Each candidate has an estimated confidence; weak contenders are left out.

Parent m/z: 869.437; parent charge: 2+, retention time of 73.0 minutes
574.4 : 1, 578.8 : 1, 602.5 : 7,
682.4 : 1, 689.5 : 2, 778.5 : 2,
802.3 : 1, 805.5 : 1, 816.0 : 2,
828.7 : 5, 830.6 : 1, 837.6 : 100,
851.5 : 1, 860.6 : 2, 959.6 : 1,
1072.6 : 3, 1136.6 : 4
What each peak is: y5 602.5; b9 1136.6; precursor-H2O++ 860.6
ID: (tmt)-SGGM(ox)SNELN(deam)NIISR
Assignment confidence: fairly high
Formula: C67[13C]4H121N20[15N]O27S | Protein match: ATP-citrate synthase (ACLY, P53396) | Protein positions: 663-676

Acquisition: Organism(s): Homo sapiens. Sample conditions: run type: fraction series; strain: Jurkat; material: cells; health: T-cell acute lymphoblastic leukemia cell line; time: 4 hours; tmt channels: vehicle (DMSO) x3, ALV1 1 µM, ALV2 1 µM; fraction: 22. The protein sample was treated with trypsin for digestion. Spectra were acquired by CID fragmentation; the instrument was Orbitrap Fusion Lumos. Low-resolution MS/MS; allow 0.5 m/z on fragment masses.